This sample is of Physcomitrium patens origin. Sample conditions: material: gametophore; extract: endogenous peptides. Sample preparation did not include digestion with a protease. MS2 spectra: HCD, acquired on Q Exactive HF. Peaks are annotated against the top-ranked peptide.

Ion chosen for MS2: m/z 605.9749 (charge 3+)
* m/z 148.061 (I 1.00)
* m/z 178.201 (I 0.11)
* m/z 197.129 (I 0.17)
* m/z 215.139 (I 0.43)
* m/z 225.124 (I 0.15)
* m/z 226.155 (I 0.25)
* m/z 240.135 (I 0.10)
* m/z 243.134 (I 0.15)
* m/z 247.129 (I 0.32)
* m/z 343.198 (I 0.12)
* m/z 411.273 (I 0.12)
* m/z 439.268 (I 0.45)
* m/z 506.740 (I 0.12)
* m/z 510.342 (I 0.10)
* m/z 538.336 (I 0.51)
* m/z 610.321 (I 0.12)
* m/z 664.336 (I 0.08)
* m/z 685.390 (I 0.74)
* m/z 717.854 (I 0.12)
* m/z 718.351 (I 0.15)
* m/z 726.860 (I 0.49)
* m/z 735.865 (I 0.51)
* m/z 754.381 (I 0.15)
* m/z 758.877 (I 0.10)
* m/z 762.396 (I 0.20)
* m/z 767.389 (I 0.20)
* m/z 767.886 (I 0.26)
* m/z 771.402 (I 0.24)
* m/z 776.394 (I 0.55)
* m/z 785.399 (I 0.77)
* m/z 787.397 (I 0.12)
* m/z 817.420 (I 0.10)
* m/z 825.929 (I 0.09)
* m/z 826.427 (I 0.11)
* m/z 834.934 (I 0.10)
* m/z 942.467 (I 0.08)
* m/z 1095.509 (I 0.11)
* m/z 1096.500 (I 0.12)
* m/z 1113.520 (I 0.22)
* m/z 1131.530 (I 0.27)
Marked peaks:
148.061,y1
215.139,a2
225.124,b2-18
226.155,PK internal
243.134,b2
247.129,y2
343.198,y6^2
439.268,PKNV internal
506.740,b10-18^2
538.336,PKNVV internal
610.321,b5-18
685.390,y6
726.860,b14-18^2
735.865,b14^2
754.381,b7-18
776.394,b15-18^2
785.399,b15^2
787.397,y15^2
825.929,b16-18^2
826.427,y8-17
834.934,b16^2
1113.520,b11-18
1131.530,b11
First choice: EIEKQGSSNGTPKNVVE (confidence 90%)
Precursor error: +1.0 ppm
Intensity explained: 76%
Bonds covered: 5 of 16
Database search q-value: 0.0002
Species: Physcomitrium patens